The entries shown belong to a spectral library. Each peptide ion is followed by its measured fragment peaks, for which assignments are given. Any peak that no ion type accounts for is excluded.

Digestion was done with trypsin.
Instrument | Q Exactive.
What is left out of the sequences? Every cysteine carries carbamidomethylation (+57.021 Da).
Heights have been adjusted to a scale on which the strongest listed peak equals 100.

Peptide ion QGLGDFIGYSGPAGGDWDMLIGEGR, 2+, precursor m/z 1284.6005
{120.081, 20} "immonium F"
{136.076, 6} "immonium Y"
{158.093, 7} "a2"
{168.077, 10} "b2-18"
{171.113, 5} "int. GL"
{175.120, 10} "y1"
{186.088, 10} "b2"
{215.114, 5} "y2-17"
{232.141, 39} "y2"
{282.145, 27} "b3-17"
{286.141, 14} "int. LGD"
{299.171, 9} "b3"
{320.125, 9} "int. GDF"
{338.182, 5} "b4-18"
{339.167, 21} "b4-17"
{343.162, 7} "int. GLGD"
{356.193, 4} "b4"
{361.185, 4} "y3"
{398.168, 4} "int. PAGGD"
{418.205, 55} "y4"
{433.209, 6} "int. LGDF"
{453.209, 24} "b5-18"
{454.195, 100} "b5-17"
{471.220, 6} "b5"
{531.290, 25} "y5"
{600.280, 10} "b6-18"
{601.265, 27} "b6-17"
{618.290, 6} "b6"
{644.374, 14} "y6"
{713.364, 5} "b7-18"
{771.370, 8} "b8-17"
{775.415, 66} "y7"
{890.446, 7} "y8"
{1076.521, 45} "y9"
{1191.537, 6} "y10"
{1248.567, 7} "y11"
{1305.594, 26} "y12"
{1376.626, 5} "y13"
{1473.682, 31} "y14"
{1530.703, 38} "y15"
{1617.737, 38} "y16"
{1780.806, 13} "y17"
{1837.814, 51} "y18"
Estimated probability: 0.99